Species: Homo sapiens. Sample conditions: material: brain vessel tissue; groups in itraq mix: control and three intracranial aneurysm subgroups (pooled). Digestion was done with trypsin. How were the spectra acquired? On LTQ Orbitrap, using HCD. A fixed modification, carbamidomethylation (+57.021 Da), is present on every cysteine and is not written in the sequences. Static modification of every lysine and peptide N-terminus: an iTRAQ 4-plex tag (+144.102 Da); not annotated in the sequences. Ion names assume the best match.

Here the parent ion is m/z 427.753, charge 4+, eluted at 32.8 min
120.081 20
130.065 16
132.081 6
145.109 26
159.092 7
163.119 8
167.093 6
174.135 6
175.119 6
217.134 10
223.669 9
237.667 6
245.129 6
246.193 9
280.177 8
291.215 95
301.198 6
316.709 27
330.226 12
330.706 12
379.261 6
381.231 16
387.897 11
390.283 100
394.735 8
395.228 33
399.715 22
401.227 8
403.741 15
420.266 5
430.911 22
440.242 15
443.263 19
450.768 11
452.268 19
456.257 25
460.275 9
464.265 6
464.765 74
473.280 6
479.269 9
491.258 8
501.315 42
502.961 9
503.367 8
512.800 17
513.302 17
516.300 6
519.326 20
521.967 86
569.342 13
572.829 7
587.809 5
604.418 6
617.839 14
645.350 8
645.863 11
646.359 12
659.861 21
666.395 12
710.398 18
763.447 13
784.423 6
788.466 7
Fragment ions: 120.081 imm F; 145.109 tag ion; 159.092 imm W; 174.135 a1; 217.134 int. PF-CO; 237.667 b2 2+; 245.129 int. PF; 291.215 y1; 330.706 b3 2+; 390.283 y2; 395.228 b4 2+; 401.227 int. RPF; 440.242 b8 3+; 460.275 y6 2+; 464.765 b5-NH3 2+; 473.280 b5 2+; 501.315 y3-H2O; 502.961 y9 3+; 512.800 b6-H2O 2+; 513.302 b6-H2O 2+ M+1; 519.326 y3; 617.839 y8 2+; 659.861 b8 2+; 666.395 y4; 763.447 y5
Interpretation: GKWERPFEVK
Reliability: very high, 99%
Modified residues: only the fixed ones
Molecular formula: C72[13C]9H126N19[15N]3O18
Monoisotopic mass: 1706.9833 Da
Bonds covered: 9 of 9
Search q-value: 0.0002
Taxon: Homo sapiens
Order not shown by the fragments: none